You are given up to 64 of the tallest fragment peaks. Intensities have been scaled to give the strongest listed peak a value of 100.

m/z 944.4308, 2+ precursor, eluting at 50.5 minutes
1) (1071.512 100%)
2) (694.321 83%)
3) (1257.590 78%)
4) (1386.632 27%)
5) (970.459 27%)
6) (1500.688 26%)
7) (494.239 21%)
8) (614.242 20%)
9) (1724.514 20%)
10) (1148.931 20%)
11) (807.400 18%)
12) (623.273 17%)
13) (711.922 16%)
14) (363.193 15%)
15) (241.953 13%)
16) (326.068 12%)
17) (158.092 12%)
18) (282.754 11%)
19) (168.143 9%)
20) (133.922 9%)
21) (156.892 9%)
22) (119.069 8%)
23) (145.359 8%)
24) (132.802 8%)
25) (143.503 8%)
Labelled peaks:
y3 +STR: 363.193
y4 +M: 494.239
y5 +E: 623.273
y6 +A: 694.321
y7 +I: 807.400
y8 +Y: 970.459
y9 +T: 1071.512
y10 +W: 1257.590
y11 +E: 1386.632
y12 +N: 1500.688
b6-NH3: 614.242
a2: 158.092
Best candidate: NATTNEWTYIAEMSTR
Reliability: 99%
Competing matches: none
Theoretical neutral mass: 1886.8469 Da | From protein: Kelch-like protein 2 (KLHL2, O95198) | Precursor neutral mass: 1886.847 Da | Order taken from the database: N1-T4, S14-R16

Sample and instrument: This one is from Homo sapiens. Fragmentation used: HCD.